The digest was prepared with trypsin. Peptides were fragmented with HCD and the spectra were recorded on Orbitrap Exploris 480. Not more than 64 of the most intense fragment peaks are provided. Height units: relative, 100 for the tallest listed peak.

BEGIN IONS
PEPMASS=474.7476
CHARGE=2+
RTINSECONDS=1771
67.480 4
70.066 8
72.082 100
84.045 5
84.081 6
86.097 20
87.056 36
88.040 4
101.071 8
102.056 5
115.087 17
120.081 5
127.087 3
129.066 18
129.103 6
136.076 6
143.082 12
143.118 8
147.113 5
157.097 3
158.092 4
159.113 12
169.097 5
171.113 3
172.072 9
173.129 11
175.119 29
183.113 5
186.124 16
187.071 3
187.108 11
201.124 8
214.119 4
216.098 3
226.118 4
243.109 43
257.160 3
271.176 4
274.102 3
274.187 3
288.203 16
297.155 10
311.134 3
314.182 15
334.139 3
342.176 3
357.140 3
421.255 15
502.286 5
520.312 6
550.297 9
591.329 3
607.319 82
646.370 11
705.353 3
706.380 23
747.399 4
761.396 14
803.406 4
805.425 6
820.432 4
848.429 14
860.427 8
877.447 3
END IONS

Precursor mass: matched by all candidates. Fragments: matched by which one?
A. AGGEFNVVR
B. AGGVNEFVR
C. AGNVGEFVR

C (AGNVGEFVR). Matches (b and y ions) = 5 for A, 7 for B and 11 for C.

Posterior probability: 99%
What each peak is: 175.119 [y(1) +R], 274.187 [y(2) +V], 421.255 [y(3) +F], 550.297 [y(4) +E], 607.319 [y(5) +G], 706.380 [y(6) +V], 820.432 [y(7) +N], 877.447 [y(8) +G], 129.066 [b(2) +AG], 243.109 [b(3) +N], 342.176 [b(4) +V], 158.092 [y(1)-NH3], 257.160 [y(2)-NH3], 803.406 [y(7)-NH3], 860.427 [y(8)-NH3], 101.071 [a(2)], 314.182 [a(4)], 129.103 [int(VG-CO)], 157.097 [int(VG)], 172.072 [int(GN)], 186.124 [int(NV-CO)], 187.071 [int(GE)], 214.119 [int(NV)], 334.139 [int(GEF)], 72.082 [V immonium], 84.045 [E-H2O immonium], 87.056 [N immonium], 102.056 [E immonium], 120.081 [F immonium]